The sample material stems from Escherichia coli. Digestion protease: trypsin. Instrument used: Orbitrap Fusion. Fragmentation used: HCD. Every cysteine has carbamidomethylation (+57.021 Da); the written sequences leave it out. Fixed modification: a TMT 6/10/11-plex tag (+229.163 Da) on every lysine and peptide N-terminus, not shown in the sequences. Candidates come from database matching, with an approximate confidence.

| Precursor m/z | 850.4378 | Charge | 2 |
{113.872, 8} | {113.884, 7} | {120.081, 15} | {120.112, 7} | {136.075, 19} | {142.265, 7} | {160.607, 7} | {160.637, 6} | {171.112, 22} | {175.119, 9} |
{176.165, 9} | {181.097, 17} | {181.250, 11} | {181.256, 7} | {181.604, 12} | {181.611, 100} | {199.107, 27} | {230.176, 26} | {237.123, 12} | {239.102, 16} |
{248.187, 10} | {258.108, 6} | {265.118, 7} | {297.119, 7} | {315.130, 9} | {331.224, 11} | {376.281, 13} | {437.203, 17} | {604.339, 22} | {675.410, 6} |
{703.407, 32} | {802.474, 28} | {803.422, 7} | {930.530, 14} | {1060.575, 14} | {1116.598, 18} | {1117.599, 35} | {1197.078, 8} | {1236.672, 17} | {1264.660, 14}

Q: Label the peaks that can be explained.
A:
y2 +YG 239.102
y4 +PT 437.203
b1 +T 331.224
b3 +LC 604.339
b4 +V 703.407
b5 +V 802.474
b6 +Q 930.530
b8 +EG 1116.598
a4 675.410
internal QEG-H2O 297.119
internal QEG 315.130
imm(F) 120.081
imm(Y) 136.075

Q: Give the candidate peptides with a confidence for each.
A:
- TLCVVQEGFPTYG - 99%

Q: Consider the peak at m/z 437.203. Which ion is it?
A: The peak at m/z 437.203 is assigned to y4, which represents the last 4 residues (PTYG), charge 1+.